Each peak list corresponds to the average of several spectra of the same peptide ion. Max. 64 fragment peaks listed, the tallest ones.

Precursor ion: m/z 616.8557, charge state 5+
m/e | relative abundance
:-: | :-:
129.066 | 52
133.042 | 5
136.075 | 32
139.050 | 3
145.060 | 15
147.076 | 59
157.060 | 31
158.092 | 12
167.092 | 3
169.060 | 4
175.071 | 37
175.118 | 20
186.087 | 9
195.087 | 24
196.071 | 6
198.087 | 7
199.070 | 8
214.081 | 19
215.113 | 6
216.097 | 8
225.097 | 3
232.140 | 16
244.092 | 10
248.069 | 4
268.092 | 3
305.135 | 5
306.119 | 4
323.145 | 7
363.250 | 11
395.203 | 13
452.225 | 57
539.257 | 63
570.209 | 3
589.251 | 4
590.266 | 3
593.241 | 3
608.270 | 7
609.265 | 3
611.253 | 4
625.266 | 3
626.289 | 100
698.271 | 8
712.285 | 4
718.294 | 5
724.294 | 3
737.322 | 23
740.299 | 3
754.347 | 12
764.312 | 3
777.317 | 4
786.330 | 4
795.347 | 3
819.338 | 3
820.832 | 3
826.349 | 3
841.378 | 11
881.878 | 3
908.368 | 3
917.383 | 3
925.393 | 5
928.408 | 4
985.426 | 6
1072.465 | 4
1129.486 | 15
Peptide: SSSC[Carbamidomethyl]GQHGASSGQSSSHGQHGSGSSQSSGYGR (0.90)
Chemical formula: C116H178N46O52S
Protein: Hornerin (HRNR, Q86YZ3)
Species: Homo sapiens
Identified fragments:
ion	m/z
y6	626.29
y5	539.26
a2	147.08
y4	452.23
internal GA	129.07
b2	175.07
imm(Y)	136.08
b2-H2O	157.06
internal HG	195.09
y7-NH3	737.32
y1	175.12
y2	232.14
internal SG	145.06
y12	1129.49
y3	395.20
y7	754.35
y1-NH3	158.09
y8	841.38
b3-H2O	244.09
internal GQ	186.09
internal QS	216.10
internal QS-H2O	198.09
internal GQH	323.15
y2-NH3	215.11
y10	985.43
y6-NH3++	305.14
y19++	925.39
imm(C(cam))	133.04
y9	928.41
y11	1072.47
internal SC[Carbamidomethyl]	248.07
y16-NH3++	786.33
internal HG-CO	167.09
y18++	881.88
y13-NH3++	625.27
y6-NH3	609.27
internal SH	225.10

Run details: Sample organism: Homo sapiens. Fragmentation: HCD.